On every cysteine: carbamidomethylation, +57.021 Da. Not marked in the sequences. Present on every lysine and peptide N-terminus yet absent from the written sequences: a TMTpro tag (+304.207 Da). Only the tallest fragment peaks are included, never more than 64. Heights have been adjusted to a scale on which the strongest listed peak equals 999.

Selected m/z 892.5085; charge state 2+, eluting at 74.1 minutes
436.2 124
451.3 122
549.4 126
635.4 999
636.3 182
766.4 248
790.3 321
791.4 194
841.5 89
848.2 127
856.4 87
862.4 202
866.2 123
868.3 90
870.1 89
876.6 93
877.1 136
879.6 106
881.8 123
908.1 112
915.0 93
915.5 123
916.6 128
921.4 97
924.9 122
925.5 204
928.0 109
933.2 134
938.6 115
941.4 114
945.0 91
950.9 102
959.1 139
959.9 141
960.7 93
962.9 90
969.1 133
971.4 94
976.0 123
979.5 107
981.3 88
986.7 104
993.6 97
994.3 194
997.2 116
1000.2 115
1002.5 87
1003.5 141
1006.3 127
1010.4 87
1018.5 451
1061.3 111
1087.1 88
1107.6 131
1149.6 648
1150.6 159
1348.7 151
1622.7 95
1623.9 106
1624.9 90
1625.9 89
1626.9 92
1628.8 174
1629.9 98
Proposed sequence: MLQNVQMPSK
P(correct): 99%
Monoisotopic mass: 1782.9981 Da
Mass error: +2.4 ppm
Matched intensity: 40%
Backbone bonds with an ion: 7 of 9
Residues whose order the peaks leave open: V5-Q6, P8-S9
Ions assigned:
436.2 124 b1
451.3 122 y1
549.4 126 b2
635.4 999 y3
636.3 182 y3+i
766.4 248 y4
790.3 321 n/a
791.4 194 b4
841.5 89 n/a
848.2 127 n/a
856.4 87 n/a
862.4 202 a5
866.2 123 n/a
868.3 90 n/a
870.1 89 n/a
876.6 93 n/a
877.1 136 n/a
879.6 106 n/a
881.8 123 n/a
908.1 112 n/a
915.0 93 n/a
915.5 123 n/a
916.6 128 n/a
921.4 97 n/a
924.9 122 n/a
925.5 204 n/a
928.0 109 n/a
933.2 134 n/a
938.6 115 n/a
941.4 114 n/a
945.0 91 n/a
950.9 102 n/a
959.1 139 n/a
959.9 141 n/a
960.7 93 n/a
962.9 90 n/a
969.1 133 n/a
971.4 94 n/a
976.0 123 n/a
979.5 107 n/a
981.3 88 n/a
986.7 104 n/a
993.6 97 y6
994.3 194 n/a
997.2 116 n/a
1000.2 115 n/a
1002.5 87 n/a
1003.5 141 n/a
1006.3 127 n/a
1010.4 87 n/a
1018.5 451 b6
1061.3 111 n/a
1087.1 88 n/a
1107.6 131 y7
1149.6 648 b7
1150.6 159 b7+i
1348.7 151 y9
1622.7 95 n/a
1623.9 106 n/a
1624.9 90 n/a
1625.9 89 n/a
1626.9 92 n/a
1628.8 174 n/a
1629.9 98 n/a

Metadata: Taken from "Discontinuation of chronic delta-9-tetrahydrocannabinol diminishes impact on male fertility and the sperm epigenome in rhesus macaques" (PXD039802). The sample comes from Macaca mulatta. Experimental condition: run type: fraction series; material: seminal fluid; mixed conditions: pre-THC, moderate THC, heavy THC and post-discontinuation samples plus pooled reference. Digestion protease: trypsin. The spectra were recorded on Orbitrap Fusion. Fragment masses are of low resolution, good to about 0.5 m/z.